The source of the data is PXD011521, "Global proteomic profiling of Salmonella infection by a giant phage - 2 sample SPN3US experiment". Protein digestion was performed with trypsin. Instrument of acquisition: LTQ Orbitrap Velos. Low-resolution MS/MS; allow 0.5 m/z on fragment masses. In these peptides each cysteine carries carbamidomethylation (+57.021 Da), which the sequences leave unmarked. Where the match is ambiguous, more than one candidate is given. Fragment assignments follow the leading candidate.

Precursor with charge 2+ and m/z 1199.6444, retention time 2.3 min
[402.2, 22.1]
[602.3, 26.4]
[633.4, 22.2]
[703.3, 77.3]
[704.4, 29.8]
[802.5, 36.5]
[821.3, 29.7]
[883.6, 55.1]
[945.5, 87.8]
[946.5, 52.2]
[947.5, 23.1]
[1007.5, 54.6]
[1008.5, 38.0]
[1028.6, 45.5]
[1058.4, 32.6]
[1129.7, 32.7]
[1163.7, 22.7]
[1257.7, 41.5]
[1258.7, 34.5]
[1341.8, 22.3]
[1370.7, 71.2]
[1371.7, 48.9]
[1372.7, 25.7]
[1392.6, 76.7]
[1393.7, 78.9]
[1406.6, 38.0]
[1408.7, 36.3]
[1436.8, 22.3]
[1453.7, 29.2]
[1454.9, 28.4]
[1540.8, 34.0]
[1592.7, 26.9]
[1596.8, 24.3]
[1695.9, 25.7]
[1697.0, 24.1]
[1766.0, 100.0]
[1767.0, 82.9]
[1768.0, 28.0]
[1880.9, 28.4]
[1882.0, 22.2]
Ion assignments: 402.2 y4; 602.3 y6 +AE; 703.3 y7 +T; 802.5 y8 +V; 945.5 y9 +E(+14.02); 1058.4 y10 +I; 1129.7 y11 +A; 1257.7 y12 +Q; 1370.7 y13 +I; 1540.8 y15 +GI; 1766.0 y17 +PQ; 883.6 y17^2; 1880.9 y18 +D; 633.4 b6; 1028.6 b10; 1453.7 b14; 1596.8 b15 +E(+14.02); 1695.9 b16 +V; 1436.8 b14-NH3; 704.4 y7 13C; 946.5 y9 13C; 1258.7 y12 13C; 1371.7 y13 13C; 1697.0 b16 13C; 1767.0 y17 13C; 1882.0 y18 13C
Interpretation: ATFVVDPQGIIQAIE(+14.02)VTAEGIGR (90%)
Bond coverage: 12 of 22
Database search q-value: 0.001
Precursor neutral mass: 2397.274 Da